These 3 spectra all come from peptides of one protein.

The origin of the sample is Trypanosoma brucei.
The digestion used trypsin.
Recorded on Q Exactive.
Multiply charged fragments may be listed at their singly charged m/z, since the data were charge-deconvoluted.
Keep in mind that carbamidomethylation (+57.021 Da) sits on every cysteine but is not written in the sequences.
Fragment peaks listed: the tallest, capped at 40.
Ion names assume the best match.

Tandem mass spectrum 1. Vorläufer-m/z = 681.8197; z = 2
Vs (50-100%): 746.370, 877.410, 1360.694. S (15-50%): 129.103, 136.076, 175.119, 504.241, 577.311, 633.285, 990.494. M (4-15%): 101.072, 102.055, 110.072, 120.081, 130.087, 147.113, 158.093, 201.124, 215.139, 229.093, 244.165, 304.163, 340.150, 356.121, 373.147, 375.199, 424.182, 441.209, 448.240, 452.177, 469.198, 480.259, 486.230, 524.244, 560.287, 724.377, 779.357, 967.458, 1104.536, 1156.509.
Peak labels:
immonium E 102.055
y1-NH3 158.093
y1 175.119
internal-NN 229.093
y2 304.163
b4-NH3 356.121
b4 373.147
y3 375.199
b5 486.230
y4 504.241
y5 633.285
y6 746.370
y7 877.410
y8 990.494
y9 1104.536
Peptide call: GSNNLMLEEAER
Probability correct: 99%
Not ruled out: none in contention

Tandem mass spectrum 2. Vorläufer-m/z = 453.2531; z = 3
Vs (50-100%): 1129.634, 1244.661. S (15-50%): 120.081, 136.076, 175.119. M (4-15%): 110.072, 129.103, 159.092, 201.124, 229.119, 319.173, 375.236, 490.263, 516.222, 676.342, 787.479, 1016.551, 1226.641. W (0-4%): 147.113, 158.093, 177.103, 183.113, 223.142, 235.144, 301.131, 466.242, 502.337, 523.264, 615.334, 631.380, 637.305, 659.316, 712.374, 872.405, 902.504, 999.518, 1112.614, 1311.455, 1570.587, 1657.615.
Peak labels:
y1-NH3 158.093
y1 175.119
a2 201.124
b2 229.119
y4 502.337
y5 631.380
y6 787.479
y7 902.504
y8-NH3 999.518
y8 1016.551
y9-NH3 1112.614
y9 1129.634
y10-H2O 1226.641
y10 1244.661
Peptide call: IDINDRETLIR
Probability correct: 99%
Not ruled out: none in contention

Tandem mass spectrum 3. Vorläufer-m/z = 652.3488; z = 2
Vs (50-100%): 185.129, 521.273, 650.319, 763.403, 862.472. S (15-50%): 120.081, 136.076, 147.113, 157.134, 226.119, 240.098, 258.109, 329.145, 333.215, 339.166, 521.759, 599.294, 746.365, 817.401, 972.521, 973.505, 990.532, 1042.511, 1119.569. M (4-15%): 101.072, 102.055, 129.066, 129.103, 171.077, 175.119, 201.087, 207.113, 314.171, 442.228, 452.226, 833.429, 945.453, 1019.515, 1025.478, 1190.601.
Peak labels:
immonium Q 101.072
immonium E 102.055
y1-H2O 129.103
y1 147.113
a2 157.134
b2 185.129
internal-AE 201.087
internal-EQ-H2O 240.098
internal-EQ 258.109
b3 314.171
internal-AEQ 329.145
y3 333.215
b4 442.228
y5 521.273
y6 650.319
y7 763.403
y8 862.472
y9-H2O 972.521
y9-NH3 973.505
y9 990.532
y10 1119.569
y11 1190.601
Peptide call: LAEQVLEGMSVK
Probability correct: 99%
Not ruled out: none in contention

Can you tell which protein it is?
T-complex protein 1 subunit delta (Tb10.70.7050, Q38CD4).

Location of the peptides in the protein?
LAEQVLEGMSVK (129-140), IDINDRETLIR (141-151), GSNNLMLEEAER (387-398).

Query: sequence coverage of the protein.
The peptides include 35 of the 536 residues of the protein (7%).